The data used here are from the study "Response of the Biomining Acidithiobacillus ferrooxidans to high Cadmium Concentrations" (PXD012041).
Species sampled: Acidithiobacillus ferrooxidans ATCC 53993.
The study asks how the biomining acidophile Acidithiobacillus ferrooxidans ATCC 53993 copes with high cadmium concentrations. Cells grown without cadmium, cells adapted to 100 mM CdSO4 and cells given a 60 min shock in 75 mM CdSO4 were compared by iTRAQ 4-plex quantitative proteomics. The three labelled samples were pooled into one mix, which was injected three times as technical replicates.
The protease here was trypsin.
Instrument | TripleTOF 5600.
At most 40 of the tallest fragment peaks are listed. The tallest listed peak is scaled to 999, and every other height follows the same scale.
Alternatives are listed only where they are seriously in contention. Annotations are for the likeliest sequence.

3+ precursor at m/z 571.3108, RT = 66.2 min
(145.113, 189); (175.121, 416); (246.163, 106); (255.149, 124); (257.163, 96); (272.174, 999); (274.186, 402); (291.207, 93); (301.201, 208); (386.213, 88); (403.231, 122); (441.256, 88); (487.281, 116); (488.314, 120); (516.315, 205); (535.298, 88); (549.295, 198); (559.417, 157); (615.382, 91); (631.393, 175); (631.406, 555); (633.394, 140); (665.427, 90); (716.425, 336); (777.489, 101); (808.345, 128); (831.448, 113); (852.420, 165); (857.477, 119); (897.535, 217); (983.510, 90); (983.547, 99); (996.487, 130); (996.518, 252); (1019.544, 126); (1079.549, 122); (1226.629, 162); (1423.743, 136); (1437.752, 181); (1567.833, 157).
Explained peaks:
  175.121 y1
  274.186 y2
  716.425 y6
  996.518 b6
  516.315 y4
  549.295 b7 2+
  1019.544 y9
  1079.549 b7-H2O
  403.231 y3
  831.448 y7
  257.163 y2-NH3
  615.382 y5
  665.427 a3
  441.256 b5 2+
Leading candidate: (itraq4)-EFK(itraq4)STDTVIEVR
How sure: 99%
Mass error: -16.9 ppm
Explained intensity: 35%